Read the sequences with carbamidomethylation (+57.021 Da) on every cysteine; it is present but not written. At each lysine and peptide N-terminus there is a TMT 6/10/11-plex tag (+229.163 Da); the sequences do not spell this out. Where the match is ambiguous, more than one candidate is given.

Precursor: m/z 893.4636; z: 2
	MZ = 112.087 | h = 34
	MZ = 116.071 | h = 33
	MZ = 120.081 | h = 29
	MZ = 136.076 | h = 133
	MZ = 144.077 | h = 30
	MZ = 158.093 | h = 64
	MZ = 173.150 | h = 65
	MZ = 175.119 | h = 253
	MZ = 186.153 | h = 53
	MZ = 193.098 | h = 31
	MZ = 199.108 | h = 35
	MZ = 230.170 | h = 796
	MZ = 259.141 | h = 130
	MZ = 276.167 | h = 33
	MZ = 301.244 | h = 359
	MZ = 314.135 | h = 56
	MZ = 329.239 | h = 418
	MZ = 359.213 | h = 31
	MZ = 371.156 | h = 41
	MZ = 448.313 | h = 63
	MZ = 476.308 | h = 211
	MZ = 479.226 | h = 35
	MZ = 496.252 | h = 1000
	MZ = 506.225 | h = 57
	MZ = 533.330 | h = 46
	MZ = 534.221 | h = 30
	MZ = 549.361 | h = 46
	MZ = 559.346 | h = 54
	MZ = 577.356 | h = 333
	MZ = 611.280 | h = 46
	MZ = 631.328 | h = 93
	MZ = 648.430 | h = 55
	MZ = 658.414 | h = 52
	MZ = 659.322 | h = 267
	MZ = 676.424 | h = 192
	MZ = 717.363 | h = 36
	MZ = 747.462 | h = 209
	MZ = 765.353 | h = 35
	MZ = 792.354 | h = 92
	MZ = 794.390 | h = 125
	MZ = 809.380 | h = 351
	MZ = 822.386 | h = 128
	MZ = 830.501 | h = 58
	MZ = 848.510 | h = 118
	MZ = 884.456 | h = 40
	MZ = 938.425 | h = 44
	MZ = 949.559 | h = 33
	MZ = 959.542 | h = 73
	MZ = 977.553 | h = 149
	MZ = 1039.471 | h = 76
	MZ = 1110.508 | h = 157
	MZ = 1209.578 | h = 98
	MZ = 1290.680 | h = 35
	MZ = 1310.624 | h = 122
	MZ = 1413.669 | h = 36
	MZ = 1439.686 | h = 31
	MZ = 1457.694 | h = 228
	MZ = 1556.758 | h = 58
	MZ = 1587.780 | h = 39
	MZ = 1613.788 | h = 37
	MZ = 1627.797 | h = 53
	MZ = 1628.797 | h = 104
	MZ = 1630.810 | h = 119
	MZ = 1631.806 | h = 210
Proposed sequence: VFTVATEPTDGYTR 99%
Elemental formula: C77[13C]4H125N18[15N]O26
Precursor mass error: -1.2 ppm
Matched intensity: 79%
Cleavages seen: 11 of 13
Precursor neutral mass: 1784.913 Da
Residues the ladder does not order: P8-T9, G11-Y12
Fragment assignments:
	MZ = 112.087 | h = 34 | ion = immonium R-NH3
	MZ = 116.071 | h = 33 | ion = ?
	MZ = 120.081 | h = 29 | ion = immonium F
	MZ = 136.076 | h = 133 | ion = immonium Y
	MZ = 144.077 | h = 30 | ion = ?
	MZ = 158.093 | h = 64 | ion = y1-NH3
	MZ = 173.150 | h = 65 | ion = ?
	MZ = 175.119 | h = 253 | ion = y1
	MZ = 186.153 | h = 53 | ion = ?
	MZ = 193.098 | h = 31 | ion = ?
	MZ = 199.108 | h = 35 | ion = internal-PT
	MZ = 230.170 | h = 796 | ion = cleaved tag
	MZ = 259.141 | h = 130 | ion = y2-NH3
	MZ = 276.167 | h = 33 | ion = y2
	MZ = 301.244 | h = 359 | ion = a1
	MZ = 314.135 | h = 56 | ion = internal-PTD
	MZ = 329.239 | h = 418 | ion = b1
	MZ = 359.213 | h = 31 | ion = ?
	MZ = 371.156 | h = 41 | ion = internal-PTDG
	MZ = 448.313 | h = 63 | ion = a2
	MZ = 476.308 | h = 211 | ion = b2
	MZ = 479.226 | h = 35 | ion = y4-NH3
	MZ = 496.252 | h = 1000 | ion = y4
	MZ = 506.225 | h = 57 | ion = ?
	MZ = 533.330 | h = 46 | ion = ?
	MZ = 534.221 | h = 30 | ion = internal-PTDGY
	MZ = 549.361 | h = 46 | ion = a3
	MZ = 559.346 | h = 54 | ion = b3-H2O
	MZ = 577.356 | h = 333 | ion = b3
	MZ = 611.280 | h = 46 | ion = y5
	MZ = 631.328 | h = 93 | ion = ?
	MZ = 648.430 | h = 55 | ion = a4
	MZ = 658.414 | h = 52 | ion = b4-H2O
	MZ = 659.322 | h = 267 | ion = ?
	MZ = 676.424 | h = 192 | ion = b4
	MZ = 717.363 | h = 36 | ion = ?
	MZ = 747.462 | h = 209 | ion = b5
	MZ = 765.353 | h = 35 | ion = ?
	MZ = 792.354 | h = 92 | ion = y7-NH3
	MZ = 794.390 | h = 125 | ion = ?
	MZ = 809.380 | h = 351 | ion = y7
	MZ = 822.386 | h = 128 | ion = ?
	MZ = 830.501 | h = 58 | ion = b6-H2O
	MZ = 848.510 | h = 118 | ion = b6
	MZ = 884.456 | h = 40 | ion = precursor-H2O++
	MZ = 938.425 | h = 44 | ion = y8
	MZ = 949.559 | h = 33 | ion = a7
	MZ = 959.542 | h = 73 | ion = b7-H2O
	MZ = 977.553 | h = 149 | ion = b7
	MZ = 1039.471 | h = 76 | ion = y9
	MZ = 1110.508 | h = 157 | ion = y10
	MZ = 1209.578 | h = 98 | ion = y11
	MZ = 1290.680 | h = 35 | ion = b10
	MZ = 1310.624 | h = 122 | ion = y12
	MZ = 1413.669 | h = 36 | ion = ?
	MZ = 1439.686 | h = 31 | ion = y13-H2O
	MZ = 1457.694 | h = 228 | ion = y13
	MZ = 1556.758 | h = 58 | ion = ?
	MZ = 1587.780 | h = 39 | ion = ?
	MZ = 1613.788 | h = 37 | ion = ?
	MZ = 1627.797 | h = 53 | ion = ?
	MZ = 1628.797 | h = 104 | ion = ?
	MZ = 1630.810 | h = 119 | ion = ?
	MZ = 1631.806 | h = 210 | ion = ?

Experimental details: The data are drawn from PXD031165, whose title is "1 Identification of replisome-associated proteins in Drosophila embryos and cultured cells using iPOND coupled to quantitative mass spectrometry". The sample under study is from Drosophila melanogaster. Recorded for this sample: extract: iPOND streptavidin pull-down of EdU-labelled nascent chromatin; multiplexed conditions: EdU pulse and thymidine chase replicates. The enzyme used for digestion was trypsin. Fragmentation by HCD.